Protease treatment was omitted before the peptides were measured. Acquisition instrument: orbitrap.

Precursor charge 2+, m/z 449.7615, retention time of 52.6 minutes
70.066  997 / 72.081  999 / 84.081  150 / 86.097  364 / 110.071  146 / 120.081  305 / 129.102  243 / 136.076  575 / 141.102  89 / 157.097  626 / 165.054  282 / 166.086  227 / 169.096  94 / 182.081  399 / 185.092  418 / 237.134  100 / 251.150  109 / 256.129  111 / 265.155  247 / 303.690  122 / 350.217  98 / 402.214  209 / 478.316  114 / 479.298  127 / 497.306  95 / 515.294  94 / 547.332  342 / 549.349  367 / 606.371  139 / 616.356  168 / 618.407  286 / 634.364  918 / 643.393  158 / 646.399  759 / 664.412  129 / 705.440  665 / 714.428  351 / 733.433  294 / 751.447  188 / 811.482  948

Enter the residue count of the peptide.
A total of 8 residues.

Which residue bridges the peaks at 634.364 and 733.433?
gap=99.069; residue=valine (V); residue mass=99.068

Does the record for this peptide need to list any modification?
Negative.

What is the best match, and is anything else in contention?
SPAKIHVF
Assignment confidence: 99%

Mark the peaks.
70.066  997 P immonium / 72.081  999 V immonium / 84.081  150 K-NH3 immonium / 86.097  364 L/I immonium / 110.071  146 H immonium / 120.081  305 F immonium / 129.102  243 ? / 136.076  575 ? / 141.102  89 int(PA-CO) / 157.097  626 a2+ / 165.054  282 ? / 166.086  227 y1+ / 169.096  94 int(PA) / 182.081  399 ? / 185.092  418 b2+ / 237.134  100 int(HV) / 251.150  109 int(IH) / 256.129  111 b3+ / 265.155  247 y2+ / 303.690  122 ? / 350.217  98 int(IHV) / 402.214  209 y3+ / 478.316  114 int(KIHV) / 479.298  127 b5-H2O+ / 497.306  95 b5+ / 515.294  94 y4+ / 547.332  342 int(PAKIH) / 549.349  367 ? / 606.371  139 a6+ / 616.356  168 b6-H2O+ / 618.407  286 ? / 634.364  918 b6+ / 643.393  158 y5+ / 646.399  759 int(PAKIHV) / 664.412  129 ? / 705.440  665 a7+ / 714.428  351 y6+ / 733.433  294 b7+ / 751.447  188 ? / 811.482  948 y7+

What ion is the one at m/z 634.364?
Assignment for m/z 634.364: b6+, i.e. the first 6 residues (SPAKIH), charge 1+.

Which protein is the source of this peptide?
Staphylococcal nuclease domain-containing protein 1 (SND1, Q7KZF4), residues 755 to 762.

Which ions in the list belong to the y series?
y1, y2, y3, y4, y5, y6 and y7.

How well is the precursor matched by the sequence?
Calculation gives m/z 449.7609, hence an error of +1.3 ppm.